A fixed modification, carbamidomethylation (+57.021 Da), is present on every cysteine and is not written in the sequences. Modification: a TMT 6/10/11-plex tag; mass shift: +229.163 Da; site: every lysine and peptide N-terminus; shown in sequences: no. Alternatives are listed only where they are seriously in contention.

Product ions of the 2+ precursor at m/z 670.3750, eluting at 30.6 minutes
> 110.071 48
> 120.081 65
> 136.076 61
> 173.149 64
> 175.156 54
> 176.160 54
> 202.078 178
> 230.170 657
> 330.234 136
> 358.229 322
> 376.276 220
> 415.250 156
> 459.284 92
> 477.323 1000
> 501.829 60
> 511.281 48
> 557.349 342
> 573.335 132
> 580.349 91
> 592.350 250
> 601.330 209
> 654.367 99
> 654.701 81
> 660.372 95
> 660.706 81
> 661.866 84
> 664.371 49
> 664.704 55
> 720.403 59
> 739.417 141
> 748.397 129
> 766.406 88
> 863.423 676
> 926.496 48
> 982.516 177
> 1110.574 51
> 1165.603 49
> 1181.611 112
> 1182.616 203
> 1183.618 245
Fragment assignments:
imm(F): 120.081
cleaved tag: 230.170
a1: 330.234
b1: 358.229
y1: 376.276
b2: 415.250
y2: 477.323
a3: 573.335
y3: 592.350
b3: 601.330
parent-NH3^2: 661.866
a4: 720.403
y4: 739.417
b4: 748.397
b5: 863.423
y6: 982.516
Call: QGWFN[Deamidated]TK (prob. 99%)
Molecular formula: C57[13C]8H96N12[15N]2O16; Monoisotopic mass: 1338.7338 Da; Precursor error: +1.2 ppm; Share of listed intensity explained: 65%; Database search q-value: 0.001; Measured neutral mass: 1338.735 Da

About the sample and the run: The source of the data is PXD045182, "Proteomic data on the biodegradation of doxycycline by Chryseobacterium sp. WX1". Taxonomy: Chryseobacterium sp. P567. A doxycycline-degrading bacterium, Chryseobacterium sp. WX1, was studied to understand the molecular basis of doxycycline degradation. Cells were grown in triplicate in degradation medium with or without doxycycline (50 mg/L) for 24 h, and proteomes were compared by TMT-labelled quantitative proteomics, with the pooled TMT sample fractionated into 14 runs. Conditions of this sample: strain: WX1; material: cells; time: 24 h; medium: doxycycline degradation medium. The protein sample was treated with trypsin for digestion. Instrument = Orbitrap Exploris 480; fragmentation = HCD.